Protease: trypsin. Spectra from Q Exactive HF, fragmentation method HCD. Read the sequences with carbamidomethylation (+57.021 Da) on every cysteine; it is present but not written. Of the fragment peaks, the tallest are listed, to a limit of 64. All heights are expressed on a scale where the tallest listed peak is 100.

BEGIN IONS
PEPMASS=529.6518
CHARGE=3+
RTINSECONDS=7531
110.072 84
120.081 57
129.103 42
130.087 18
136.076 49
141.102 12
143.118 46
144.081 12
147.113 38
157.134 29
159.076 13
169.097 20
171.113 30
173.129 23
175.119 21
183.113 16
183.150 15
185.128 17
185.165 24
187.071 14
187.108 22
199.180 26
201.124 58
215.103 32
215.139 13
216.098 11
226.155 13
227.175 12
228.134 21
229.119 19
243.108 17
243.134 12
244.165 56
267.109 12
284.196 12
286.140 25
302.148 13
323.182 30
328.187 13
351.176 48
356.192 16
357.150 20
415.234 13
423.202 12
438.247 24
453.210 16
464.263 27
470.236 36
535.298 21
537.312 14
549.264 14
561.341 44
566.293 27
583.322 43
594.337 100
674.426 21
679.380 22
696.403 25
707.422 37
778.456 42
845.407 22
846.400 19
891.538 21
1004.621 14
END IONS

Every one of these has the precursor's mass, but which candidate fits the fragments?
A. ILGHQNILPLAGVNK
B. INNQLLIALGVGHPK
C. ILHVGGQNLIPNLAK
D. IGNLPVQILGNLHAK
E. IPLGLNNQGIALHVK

Choose B, INNQLLIALGVGHPK. b and y ions that find a matching peak: 3 for A, 13 for B, 2 for C, 2 for D and 1 for E.

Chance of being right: 99%
Marked peaks: 110.072 [immonium H]; 129.103 [y1-H2O]; 130.087 [y1-NH3]; 147.113 [y1]; 226.155 [y2-H2O]; 228.134 [b2]; 244.165 [y2]; 351.176 [int GVGH]; 356.192 [int NQL]; 357.150 [int NNQ]; 438.247 [y4]; 453.210 [b4-NH3]; 470.236 [b4]; 537.312 [y5]; 566.293 [b5-NH3]; 583.322 [b5]; 594.337 [y6]; 679.380 [b6-NH3]; 696.403 [b6]; 707.422 [y7]; 778.456 [y8]; 891.538 [y9]; 1004.621 [y10]